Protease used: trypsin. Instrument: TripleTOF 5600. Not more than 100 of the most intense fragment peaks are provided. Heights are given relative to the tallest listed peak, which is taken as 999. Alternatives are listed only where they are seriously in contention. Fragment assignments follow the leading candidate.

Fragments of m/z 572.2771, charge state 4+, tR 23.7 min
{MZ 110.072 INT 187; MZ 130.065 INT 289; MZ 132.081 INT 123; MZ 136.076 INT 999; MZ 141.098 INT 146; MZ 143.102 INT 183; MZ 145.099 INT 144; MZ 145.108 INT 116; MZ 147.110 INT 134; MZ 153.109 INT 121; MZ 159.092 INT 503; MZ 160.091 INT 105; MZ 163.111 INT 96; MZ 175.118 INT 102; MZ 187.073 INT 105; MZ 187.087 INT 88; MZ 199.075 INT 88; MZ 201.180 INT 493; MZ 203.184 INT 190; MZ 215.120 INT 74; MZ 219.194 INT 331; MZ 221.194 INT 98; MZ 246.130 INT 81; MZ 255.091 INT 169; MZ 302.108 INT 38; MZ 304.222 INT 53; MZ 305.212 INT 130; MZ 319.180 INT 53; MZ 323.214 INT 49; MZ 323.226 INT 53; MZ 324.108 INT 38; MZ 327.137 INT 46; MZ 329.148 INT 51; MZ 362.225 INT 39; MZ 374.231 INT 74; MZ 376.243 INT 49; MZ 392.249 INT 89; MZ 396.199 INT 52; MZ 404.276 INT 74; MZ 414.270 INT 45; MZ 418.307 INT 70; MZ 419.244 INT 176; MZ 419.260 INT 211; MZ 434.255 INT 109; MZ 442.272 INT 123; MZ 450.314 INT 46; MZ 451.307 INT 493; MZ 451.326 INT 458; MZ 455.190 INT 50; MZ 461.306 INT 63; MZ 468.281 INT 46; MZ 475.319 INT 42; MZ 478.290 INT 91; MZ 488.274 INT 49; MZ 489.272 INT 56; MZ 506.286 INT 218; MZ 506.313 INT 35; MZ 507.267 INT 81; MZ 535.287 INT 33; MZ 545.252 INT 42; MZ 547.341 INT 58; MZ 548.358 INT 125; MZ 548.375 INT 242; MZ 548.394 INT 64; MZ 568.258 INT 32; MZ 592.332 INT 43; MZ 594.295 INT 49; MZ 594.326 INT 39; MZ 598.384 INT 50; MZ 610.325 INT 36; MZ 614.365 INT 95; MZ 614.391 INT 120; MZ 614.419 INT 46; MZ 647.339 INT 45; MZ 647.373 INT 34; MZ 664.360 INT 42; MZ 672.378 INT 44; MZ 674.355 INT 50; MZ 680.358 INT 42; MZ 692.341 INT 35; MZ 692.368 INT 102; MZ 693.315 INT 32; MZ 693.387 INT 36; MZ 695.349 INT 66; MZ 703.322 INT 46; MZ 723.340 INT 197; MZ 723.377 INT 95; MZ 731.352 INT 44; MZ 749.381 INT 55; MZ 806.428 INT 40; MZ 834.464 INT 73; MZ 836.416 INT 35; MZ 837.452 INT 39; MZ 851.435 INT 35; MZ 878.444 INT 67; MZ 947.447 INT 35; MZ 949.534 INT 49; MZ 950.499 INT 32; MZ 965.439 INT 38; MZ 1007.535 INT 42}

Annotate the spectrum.
136.076 imm Y; 159.092 imm W; 451.326 y1; 506.286 b2; 419.260 b1; 305.212 tag ion; 614.391 y2; 692.368 b3; 478.290 a2; 834.464 y4; 878.444 b5; 489.272 b2-17; 749.381 b4; 674.355 b3-18; 488.274 b2-18; 664.360 a3; 947.447 b6-18

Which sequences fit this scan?
[iTRAQ8plex]-NSWGESWGEDGYYK[iTRAQ8plex] [0.99]

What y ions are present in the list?
y1, y2 and y4.